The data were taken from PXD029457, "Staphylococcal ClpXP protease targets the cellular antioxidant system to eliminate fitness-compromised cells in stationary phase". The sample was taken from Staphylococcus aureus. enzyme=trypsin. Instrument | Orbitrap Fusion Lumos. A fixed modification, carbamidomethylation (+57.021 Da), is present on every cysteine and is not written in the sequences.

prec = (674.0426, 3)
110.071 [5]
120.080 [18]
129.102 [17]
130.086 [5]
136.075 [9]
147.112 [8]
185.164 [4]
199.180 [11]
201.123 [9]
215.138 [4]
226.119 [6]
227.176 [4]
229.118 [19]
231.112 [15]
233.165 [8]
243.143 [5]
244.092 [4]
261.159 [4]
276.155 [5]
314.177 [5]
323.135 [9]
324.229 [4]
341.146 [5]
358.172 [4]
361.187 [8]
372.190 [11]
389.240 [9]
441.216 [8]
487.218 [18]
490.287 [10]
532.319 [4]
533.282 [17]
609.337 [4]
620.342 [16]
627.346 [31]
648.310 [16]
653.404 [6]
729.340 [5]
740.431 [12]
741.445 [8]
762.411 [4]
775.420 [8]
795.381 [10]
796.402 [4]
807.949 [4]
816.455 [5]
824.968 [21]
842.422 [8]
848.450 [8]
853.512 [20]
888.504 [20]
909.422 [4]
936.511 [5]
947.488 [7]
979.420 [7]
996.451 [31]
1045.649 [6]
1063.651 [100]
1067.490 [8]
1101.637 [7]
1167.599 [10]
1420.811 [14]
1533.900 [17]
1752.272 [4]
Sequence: (-17.03)-QFLDLDNKPILIHTLEK
Certainty: uncertain, 50%
Next best: (-17.03)-QFLDIDNKPILIHTIEK (uncertain, 50%)
Neutral mass: 2019.106 Da
Assignments, assuming the first:
imm(H) 110.071
imm(F) 120.080
y(1)-H2O 129.102
y(1)-NH3 130.086
y(1) 147.112
internal IL-CO 199.180
internal LD-CO 201.123
internal TL 215.138
internal IL 227.176
internal LD 229.118
a(2) 231.112
internal FL-CO 233.165
internal NK 243.143
internal FL 261.159
y(2) 276.155
y(5)++ 314.177
internal PIL 324.229
internal DNK 358.172
b(3) 372.190
y(3) 389.240
b(4) 487.218
y(4) 490.287
y(5)-H2O 609.337
y(5) 627.346
y(11)++ 653.404
y(6) 740.431
y(14)++ 824.968
y(7) 853.512
y(9)-H2O 1045.649
y(9) 1063.651
b(10) 1167.599
y(12) 1420.811
y(13) 1533.900